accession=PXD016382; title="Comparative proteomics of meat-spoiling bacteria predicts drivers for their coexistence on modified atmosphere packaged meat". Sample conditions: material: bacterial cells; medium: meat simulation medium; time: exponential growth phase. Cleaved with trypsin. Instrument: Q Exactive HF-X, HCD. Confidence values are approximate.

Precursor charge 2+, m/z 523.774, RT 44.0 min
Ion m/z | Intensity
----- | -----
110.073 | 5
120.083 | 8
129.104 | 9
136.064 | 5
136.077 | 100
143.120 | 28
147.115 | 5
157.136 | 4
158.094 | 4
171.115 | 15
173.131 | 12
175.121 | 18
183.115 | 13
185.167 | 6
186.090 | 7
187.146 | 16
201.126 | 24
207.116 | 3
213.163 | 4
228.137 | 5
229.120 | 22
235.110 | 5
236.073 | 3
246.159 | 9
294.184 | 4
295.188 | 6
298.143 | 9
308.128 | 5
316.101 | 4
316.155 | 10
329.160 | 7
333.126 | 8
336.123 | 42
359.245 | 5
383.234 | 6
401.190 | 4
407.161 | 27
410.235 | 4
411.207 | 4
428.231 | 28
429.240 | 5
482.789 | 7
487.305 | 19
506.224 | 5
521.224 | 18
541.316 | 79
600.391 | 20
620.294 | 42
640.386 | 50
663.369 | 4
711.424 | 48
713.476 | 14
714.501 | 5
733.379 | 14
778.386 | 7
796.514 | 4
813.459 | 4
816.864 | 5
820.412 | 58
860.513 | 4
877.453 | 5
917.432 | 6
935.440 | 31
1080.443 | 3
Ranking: {"DGYAVIVN(-nh3)GR": "70%", "another sequence or form": "30%"}
Observed mass: 1045.533 Da
Matched peaks: 136.077 imm. Y | 143.120 internal AV-CO | 158.094 y1-NH3+ | 171.115 internal AV | 175.121 y1+ | 185.167 internal VI-CO | 207.116 internal YA-CO | 213.163 internal VI | 235.110 internal YA | 308.128 a3+ | 329.160 y3+ | 336.123 b3+ | 407.161 b4+ | 411.207 y4-NH3+ | 428.231 y4+ | 541.316 y5+ | 640.386 y6+ | 711.424 y7+